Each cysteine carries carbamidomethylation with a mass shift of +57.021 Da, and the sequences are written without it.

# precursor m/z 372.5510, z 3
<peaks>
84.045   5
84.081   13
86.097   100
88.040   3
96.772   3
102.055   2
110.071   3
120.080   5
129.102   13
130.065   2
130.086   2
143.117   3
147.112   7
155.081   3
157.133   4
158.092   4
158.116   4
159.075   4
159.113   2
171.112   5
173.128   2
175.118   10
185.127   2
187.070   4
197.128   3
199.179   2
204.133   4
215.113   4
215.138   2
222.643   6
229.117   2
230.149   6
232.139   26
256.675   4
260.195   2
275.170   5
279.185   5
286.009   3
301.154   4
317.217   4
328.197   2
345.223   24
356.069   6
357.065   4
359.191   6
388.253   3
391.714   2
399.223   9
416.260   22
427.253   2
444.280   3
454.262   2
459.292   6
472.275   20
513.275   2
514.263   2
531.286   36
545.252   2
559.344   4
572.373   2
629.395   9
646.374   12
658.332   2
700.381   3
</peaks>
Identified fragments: L/I immonium = 86.097 | y5 = 531.286 | y2 = 232.139 | y3 = 345.223 | y4 = 416.260 | b4 = 472.275 | K-NH3 immonium = 84.081 | y1 = 175.118 | b3 = 359.191 | b2 = 230.149 | internal-LG = 171.112 | E-H2O immonium = 84.045 | y1-NH3 = 158.092 | internal-DA-CO = 159.075 | internal-AL-CO = 157.133 | y2-NH3 = 215.113 | internal-DA = 187.070 | a4 = 444.280 | b6 = 700.381 | D immonium = 88.040 | internal-LG-CO = 143.117 | internal-AL = 185.127 | y5-H2O = 513.275 | b4-H2O = 454.262 | y5-NH3 = 514.263 | internal-ID = 229.117 | E immonium = 102.055 | y3-NH3 = 328.197
Leading candidate: TKEIIDALGR, 99%
Theoretical neutral mass: 1114.6346 Da
Error: -3.1 ppm
Cleavages seen: 8 of 9
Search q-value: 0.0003

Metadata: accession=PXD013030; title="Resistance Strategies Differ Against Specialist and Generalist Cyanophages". Recorded for this sample: organism: Synechococcus; treatment: cyanophage infection. The peptides come from proteins digested with trypsin. Instrument and fragmentation method: Q Exactive, HCD.